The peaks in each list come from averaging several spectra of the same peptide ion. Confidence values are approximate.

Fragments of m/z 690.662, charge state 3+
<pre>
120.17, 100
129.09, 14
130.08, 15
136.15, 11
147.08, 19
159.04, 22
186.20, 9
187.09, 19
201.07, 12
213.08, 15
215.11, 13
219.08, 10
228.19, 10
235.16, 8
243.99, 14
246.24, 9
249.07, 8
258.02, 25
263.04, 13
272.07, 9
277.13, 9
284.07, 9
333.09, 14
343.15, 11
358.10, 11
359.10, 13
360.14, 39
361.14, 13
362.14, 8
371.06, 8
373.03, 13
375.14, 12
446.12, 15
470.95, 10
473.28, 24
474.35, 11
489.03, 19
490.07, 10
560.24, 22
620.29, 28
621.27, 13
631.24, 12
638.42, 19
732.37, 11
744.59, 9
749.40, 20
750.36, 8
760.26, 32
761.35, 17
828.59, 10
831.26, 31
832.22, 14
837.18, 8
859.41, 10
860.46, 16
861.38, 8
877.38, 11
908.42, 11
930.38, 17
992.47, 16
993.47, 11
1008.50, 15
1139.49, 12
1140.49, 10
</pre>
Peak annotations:
mz,ion
120.17,immonium F
129.09,y1-H2O+
130.08,y1-NH3+
147.08,y1+
246.24,y2+
284.07,b3+
343.15,y3-H2O+
361.14,y3+
560.24,b5+
620.29,y10++
631.24,b6+
750.36,y6+
760.26,b7+
761.35,b7+ isotope
831.26,b8+
832.22,b8+ isotope
860.46,y7-H2O+
930.38,b9+
993.47,y8+
Best candidate: APDFEAEAVFDQEFIN[+0.9840]VK
Conf.: 75%
Next best: APDFEAEAVFDQ[+0.9840]EFINVK (20%)

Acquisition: The sample material stems from Zea mays. These are HCD spectra. Expect fragment mass errors of up to 0.5 m/z.